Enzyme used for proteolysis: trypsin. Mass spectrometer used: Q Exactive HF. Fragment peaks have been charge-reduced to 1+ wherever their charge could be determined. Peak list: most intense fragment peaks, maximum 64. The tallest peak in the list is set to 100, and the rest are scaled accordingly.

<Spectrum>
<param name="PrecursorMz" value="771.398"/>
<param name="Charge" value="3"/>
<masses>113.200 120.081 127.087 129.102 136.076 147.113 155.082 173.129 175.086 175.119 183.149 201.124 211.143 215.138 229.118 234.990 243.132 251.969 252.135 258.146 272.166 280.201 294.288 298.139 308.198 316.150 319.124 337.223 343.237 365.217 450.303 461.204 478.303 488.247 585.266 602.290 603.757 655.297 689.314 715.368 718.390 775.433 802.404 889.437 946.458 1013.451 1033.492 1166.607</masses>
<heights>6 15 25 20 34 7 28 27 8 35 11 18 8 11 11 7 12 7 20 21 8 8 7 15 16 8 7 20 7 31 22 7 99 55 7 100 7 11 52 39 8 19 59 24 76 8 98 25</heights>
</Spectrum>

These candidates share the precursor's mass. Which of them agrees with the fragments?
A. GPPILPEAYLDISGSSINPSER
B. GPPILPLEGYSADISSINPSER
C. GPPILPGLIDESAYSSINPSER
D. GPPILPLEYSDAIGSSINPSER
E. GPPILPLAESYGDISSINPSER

The answer is A, GPPILPEAYLDISGSSINPSER.

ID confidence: firm, 99%
Ions assigned:
ion	m/z
y1	175.119
y4	488.247
y5	602.290
y6	715.368
y7	802.404
y8	889.437
y9	946.458
y10	1033.492
b2	155.082
b3	252.135
b4	365.217
b5	478.303
b8	775.433
b11	1166.607
y5-NH3	585.266
a2	127.087
a4	337.223
int. IS-CO	173.129
int. PI-CO	183.149
int. IS	201.124
int. PI	211.143
int. LD	229.118
int. ISG	258.146
int. PEA	298.139
int. PPI	308.198
int. DIS	316.150
int. SGSS	319.124
int. PEAY	461.204
int. PEAYLD	689.314
Imm-Y	136.076